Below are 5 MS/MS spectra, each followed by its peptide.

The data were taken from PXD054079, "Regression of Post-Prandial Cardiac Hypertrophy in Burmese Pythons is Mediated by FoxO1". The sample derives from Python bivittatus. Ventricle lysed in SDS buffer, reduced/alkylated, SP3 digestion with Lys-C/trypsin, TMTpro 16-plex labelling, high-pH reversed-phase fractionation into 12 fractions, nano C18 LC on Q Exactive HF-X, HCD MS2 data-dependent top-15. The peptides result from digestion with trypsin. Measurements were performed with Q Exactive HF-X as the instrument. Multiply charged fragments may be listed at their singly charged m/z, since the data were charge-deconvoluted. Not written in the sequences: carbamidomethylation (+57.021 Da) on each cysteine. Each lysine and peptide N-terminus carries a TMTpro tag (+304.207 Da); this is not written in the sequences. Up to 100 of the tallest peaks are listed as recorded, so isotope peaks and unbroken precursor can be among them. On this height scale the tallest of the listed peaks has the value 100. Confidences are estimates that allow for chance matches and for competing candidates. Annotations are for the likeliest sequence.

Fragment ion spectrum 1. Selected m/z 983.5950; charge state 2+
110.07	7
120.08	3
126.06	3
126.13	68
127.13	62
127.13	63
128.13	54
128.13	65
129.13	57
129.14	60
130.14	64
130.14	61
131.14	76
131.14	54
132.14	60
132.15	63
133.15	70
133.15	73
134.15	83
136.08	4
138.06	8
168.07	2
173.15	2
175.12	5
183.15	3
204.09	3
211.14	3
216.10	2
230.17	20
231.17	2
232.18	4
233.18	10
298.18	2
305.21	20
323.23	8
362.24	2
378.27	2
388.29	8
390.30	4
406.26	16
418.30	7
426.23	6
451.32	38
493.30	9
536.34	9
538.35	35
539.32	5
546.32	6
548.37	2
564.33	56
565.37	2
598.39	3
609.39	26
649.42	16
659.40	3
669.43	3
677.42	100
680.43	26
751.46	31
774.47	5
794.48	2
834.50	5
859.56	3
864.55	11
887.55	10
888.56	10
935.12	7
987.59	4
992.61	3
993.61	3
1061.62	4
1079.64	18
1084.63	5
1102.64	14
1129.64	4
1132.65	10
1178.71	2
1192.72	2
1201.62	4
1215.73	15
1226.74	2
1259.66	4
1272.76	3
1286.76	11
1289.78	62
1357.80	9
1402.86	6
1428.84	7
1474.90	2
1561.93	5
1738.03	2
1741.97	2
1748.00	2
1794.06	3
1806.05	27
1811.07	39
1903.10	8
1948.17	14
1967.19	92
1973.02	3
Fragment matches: 451.32 y1, 538.35 y2, 609.39 y3, 680.43 y4, 751.46 y5, 864.55 y6, 992.61 y7, 1079.64 y8, 1192.72 y9, 1289.78 y10, 1402.86 y11, 406.26 b1, 493.30 b2, 564.33 b3, 677.42 b4, 774.47 b5, 887.55 b6, 1102.64 b8, 1215.73 b9, 1286.76 b10, 1357.80 b11, 1428.84 b12, 1061.62 y8-H2O, 1272.76 y10-NH3, 546.32 b3-H2O, 659.40 b4-H2O, 1084.63 b8-H2O, 378.27 a1, 536.34 a3, 649.42 a4, 859.56 a6, 183.15 int(LP-CO), 211.14 int(LP), 216.10 int(SQ), 298.18 int(PIS), 426.23 int(PISQ), 539.32 int(PISQI), 305.21 tag ion, 126.13 reporter ion, 127.13 reporter ion, 127.13 reporter ion, 128.13 reporter ion, 128.13 reporter ion, 129.13 reporter ion, 129.14 reporter ion, 130.14 reporter ion, 130.14 reporter ion, 131.14 reporter ion, 131.14 reporter ion, 132.14 reporter ion, 132.15 reporter ion, 133.15 reporter ion, 133.15 reporter ion, 134.15 reporter ion, 888.56 b6 isotope, 993.61 y7 isotope
What it could be:
#1 TSALPISQIAAASK - 99%
Modified residues: only the fixed ones
Error: -0.1 ppm
Share of listed intensity explained: 82%
Bonds covered: 13 of 13
Protein: Trifunctional enzyme subunit alpha, mitochondrial (HADHA, A0A9F2NGY9)

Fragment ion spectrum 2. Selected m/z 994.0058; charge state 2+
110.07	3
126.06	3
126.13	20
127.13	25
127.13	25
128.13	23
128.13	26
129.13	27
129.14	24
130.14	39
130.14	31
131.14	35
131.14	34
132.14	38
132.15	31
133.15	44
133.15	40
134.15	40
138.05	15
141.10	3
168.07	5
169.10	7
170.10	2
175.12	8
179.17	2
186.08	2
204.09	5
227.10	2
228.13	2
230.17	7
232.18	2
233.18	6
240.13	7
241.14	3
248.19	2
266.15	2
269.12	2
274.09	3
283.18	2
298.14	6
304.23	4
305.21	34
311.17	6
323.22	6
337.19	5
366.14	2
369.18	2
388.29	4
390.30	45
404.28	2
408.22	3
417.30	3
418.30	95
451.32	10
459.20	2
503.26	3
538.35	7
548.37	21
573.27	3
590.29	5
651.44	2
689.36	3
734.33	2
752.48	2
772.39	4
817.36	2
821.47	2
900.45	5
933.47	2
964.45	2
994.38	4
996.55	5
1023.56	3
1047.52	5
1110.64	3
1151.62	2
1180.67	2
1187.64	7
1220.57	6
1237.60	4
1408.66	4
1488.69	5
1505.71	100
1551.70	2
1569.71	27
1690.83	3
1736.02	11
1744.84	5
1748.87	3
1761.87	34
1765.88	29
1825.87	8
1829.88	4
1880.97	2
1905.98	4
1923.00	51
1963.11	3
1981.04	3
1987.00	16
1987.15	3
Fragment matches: 175.12 y1, 503.26 y4, 590.29 y5, 689.36 y6, 964.45 y8, 1569.71 y13, 418.30 b1, 1023.56 b6, 1151.62 b7, 573.27 y5-NH3, 772.39 y7-CH4SO, 900.45 y8-CH4SO, 1047.52 y9-CH4SO, 1237.60 y10-CH4SO, 1408.66 y12-CH4SO, 1505.71 y13-CH4SO, 1551.70 y13-H2O, 390.30 a1, 1987.00 prec, 269.12 int(PGN), 459.20 int(PGNW[Trp->Kynurenin]), 734.33 int(PGNW[Trp->Kynurenin]FQ), 305.21 tag ion, 126.13 reporter ion, 127.13 reporter ion, 127.13 reporter ion, 128.13 reporter ion, 128.13 reporter ion, 129.13 reporter ion, 129.14 reporter ion, 130.14 reporter ion, 130.14 reporter ion, 131.14 reporter ion, 131.14 reporter ion, 132.14 reporter ion, 132.15 reporter ion, 133.15 reporter ion, 133.15 reporter ion, 134.15 reporter ion
What it could be:
#1 IPGNW[Trp->Kynurenin]FQM[Oxidation]VSAQER - 85%
Modified residues: oxidation to kynurenine on W5 and oxidation on M8
Error: +0.8 ppm
Share of listed intensity explained: 70%
Bonds covered: 7 of 13
Protein: Filamin-C (FLNC, A0A9F5IMK9)

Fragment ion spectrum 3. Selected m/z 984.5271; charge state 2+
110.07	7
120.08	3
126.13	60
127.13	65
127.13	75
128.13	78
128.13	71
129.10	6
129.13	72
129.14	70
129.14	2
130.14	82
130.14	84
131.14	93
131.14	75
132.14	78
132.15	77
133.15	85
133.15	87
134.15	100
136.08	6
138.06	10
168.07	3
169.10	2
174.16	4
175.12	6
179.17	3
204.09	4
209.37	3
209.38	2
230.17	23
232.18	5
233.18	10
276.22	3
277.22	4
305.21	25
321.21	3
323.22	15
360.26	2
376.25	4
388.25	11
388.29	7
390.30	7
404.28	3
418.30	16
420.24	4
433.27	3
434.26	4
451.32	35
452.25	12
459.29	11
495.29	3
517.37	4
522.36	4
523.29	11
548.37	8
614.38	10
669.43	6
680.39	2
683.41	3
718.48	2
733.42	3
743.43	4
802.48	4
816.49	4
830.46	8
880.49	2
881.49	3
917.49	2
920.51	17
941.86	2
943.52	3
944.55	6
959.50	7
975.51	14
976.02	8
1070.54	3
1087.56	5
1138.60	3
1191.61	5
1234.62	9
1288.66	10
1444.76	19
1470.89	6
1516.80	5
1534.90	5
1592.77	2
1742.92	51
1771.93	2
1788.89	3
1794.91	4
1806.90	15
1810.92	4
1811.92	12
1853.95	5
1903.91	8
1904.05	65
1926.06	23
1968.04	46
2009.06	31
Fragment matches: 451.32 y1, 614.38 y2, 743.43 y3, 830.46 y4, 959.50 y5, 1087.56 y6, 1234.62 y7, 1444.76 y9, 452.25 b1, 523.29 b2, 733.42 b4, 880.49 b5, 1070.54 y6-NH3, 459.29 b2-CH4SO, 669.43 b4-CH4SO, 816.49 b5-CH4SO, 944.55 b6-CH4SO, 495.29 a2, 975.51 prec-NH3^2, 120.08 imm. F, 136.08 imm. Y, 305.21 tag ion, 126.13 reporter ion, 127.13 reporter ion, 127.13 reporter ion, 128.13 reporter ion, 128.13 reporter ion, 129.13 reporter ion, 129.14 reporter ion, 129.14 reporter ion, 130.14 reporter ion, 130.14 reporter ion, 131.14 reporter ion, 131.14 reporter ion, 132.14 reporter ion, 132.15 reporter ion, 133.15 reporter ion, 133.15 reporter ion, 134.15 reporter ion, 881.49 b5 isotope, 976.02 prec-NH3^2 isotope
What it could be:
#1 M[Oxidation]APLFQESEYK with an M+1 precursor - 99%
Modified residues: oxidation on M1
Share of listed intensity explained: 73%
Bonds covered: 9 of 10
Protein: Eukaryotic translation initiation factor 2D (EIF2D, A0A9F5N5F6)

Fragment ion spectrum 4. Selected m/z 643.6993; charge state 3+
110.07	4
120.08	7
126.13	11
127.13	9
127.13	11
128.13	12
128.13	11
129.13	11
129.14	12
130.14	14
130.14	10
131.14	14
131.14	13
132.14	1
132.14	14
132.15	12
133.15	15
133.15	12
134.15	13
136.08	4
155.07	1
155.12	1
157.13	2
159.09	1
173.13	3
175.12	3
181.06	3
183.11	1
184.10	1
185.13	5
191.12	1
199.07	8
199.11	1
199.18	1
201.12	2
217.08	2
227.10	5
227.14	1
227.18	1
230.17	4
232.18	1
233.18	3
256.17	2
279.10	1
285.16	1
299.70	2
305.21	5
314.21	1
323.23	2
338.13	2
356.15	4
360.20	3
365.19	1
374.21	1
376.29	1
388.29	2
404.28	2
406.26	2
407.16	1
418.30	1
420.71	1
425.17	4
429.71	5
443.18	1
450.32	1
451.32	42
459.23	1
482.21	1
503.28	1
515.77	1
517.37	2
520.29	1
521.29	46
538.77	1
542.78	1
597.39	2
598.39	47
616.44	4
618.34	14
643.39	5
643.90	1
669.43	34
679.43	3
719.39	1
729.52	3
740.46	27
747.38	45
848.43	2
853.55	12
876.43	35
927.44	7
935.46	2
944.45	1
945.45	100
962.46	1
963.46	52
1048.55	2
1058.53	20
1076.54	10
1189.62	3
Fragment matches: 451.32 y1, 598.39 y2, 299.70 y2^2, 669.43 y3, 740.46 y4, 853.55 y5, 406.26 b1, 521.29 b2, 618.34 b3, 747.38 b4, 876.43 b5, 963.46 b6, 1076.54 b7, 1189.62 b8, 503.28 b2-H2O, 945.45 b6-H2O, 1058.53 b7-H2O, 719.39 a4, 848.43 a5, 935.46 a6, 1048.55 a7, 157.13 int(LA-CO), 173.13 int(SI-CO), 183.11 int(SI-H2O), 185.13 int(LA), 199.07 int(ES-H2O), 199.11 int(PE-CO), 199.18 int(IL-CO), 201.12 int(SI), 217.08 int(ES), 227.10 int(PE), 227.18 int(IL), 256.17 int(LAA), 314.21 int(SIL), 338.13 int(PEE-H2O), 356.15 int(PEE), 443.18 int(PEES), 120.08 imm. F, 305.21 tag ion, 126.13 reporter ion, 127.13 reporter ion, 127.13 reporter ion, 128.13 reporter ion, 128.13 reporter ion, 129.13 reporter ion, 129.14 reporter ion, 130.14 reporter ion, 130.14 reporter ion, 131.14 reporter ion, 131.14 reporter ion, 132.14 reporter ion, 132.14 reporter ion, 132.15 reporter ion, 133.15 reporter ion, 133.15 reporter ion, 134.15 reporter ion
What it could be:
#1 TDPEESILAAFK - 99%
Modified residues: only the fixed ones
Error: +0.5 ppm
Share of listed intensity explained: 89%
Bonds covered: 11 of 11
Protein: Myosin regulatory light chain 2, atrial isoform (MYL7, A0A9F2N141)

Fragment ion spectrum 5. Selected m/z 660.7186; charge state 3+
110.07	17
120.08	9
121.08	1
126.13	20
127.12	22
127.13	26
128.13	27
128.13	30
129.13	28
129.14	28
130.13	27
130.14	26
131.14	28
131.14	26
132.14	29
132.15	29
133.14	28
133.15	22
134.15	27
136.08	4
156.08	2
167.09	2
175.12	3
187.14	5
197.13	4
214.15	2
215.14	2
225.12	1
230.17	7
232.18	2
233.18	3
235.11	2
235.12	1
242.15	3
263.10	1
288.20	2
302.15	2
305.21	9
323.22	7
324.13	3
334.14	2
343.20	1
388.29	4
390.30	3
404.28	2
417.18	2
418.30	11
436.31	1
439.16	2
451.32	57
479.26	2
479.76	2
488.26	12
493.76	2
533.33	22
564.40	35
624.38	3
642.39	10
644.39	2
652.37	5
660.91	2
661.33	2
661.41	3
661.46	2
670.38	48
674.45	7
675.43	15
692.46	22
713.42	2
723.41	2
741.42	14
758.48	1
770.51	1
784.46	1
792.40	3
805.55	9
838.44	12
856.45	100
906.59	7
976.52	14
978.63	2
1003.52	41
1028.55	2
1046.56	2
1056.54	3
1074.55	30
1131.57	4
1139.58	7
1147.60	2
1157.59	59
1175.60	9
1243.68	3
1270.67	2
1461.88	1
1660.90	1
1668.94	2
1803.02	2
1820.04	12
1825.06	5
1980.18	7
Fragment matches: 451.32 y1, 564.40 y2, 692.46 y3, 805.55 y4, 906.59 y5, 418.30 b1, 533.33 b2, 670.38 b3, 741.42 b4, 856.45 b5, 1003.52 b6, 1074.55 b7, 1175.60 b8, 674.45 y3-H2O, 675.43 y3-NH3, 652.37 b3-H2O, 723.41 b4-H2O, 838.44 b5-H2O, 1056.54 b7-H2O, 1157.59 b8-H2O, 1270.67 b9-H2O, 390.30 a1, 642.39 a3, 713.42 a4, 1046.56 a7, 1147.60 a8, 187.14 int(TI-CO), 197.13 int(TI-H2O), 214.15 int(IQ-CO), 215.14 int(TI), 235.11 int(DF-CO), 242.15 int(IQ), 263.10 int(DF), 324.13 int(N[Deamidated]HA), 334.14 int(ADF), 343.20 int(TIQ), 439.16 int(N[Deamidated]HAD), 110.07 imm. H, 120.08 imm. F, 305.21 tag ion, 126.13 reporter ion, 127.12 reporter ion, 127.13 reporter ion, 128.13 reporter ion, 128.13 reporter ion, 129.13 reporter ion, 129.14 reporter ion, 130.13 reporter ion, 130.14 reporter ion, 131.14 reporter ion, 131.14 reporter ion, 132.14 reporter ion, 132.15 reporter ion, 133.14 reporter ion, 133.15 reporter ion, 134.15 reporter ion, 121.08 imm. F isotope
What it could be:
#1 IN[Deamidated]HADFATIQIK - 99%
Modified residues: deamidation on N2
Error: +0.1 ppm
Share of listed intensity explained: 88%
Bonds covered: 11 of 11
Protein: Laminin subunit alpha-2 (LAMA2, A0A9F5ICV6)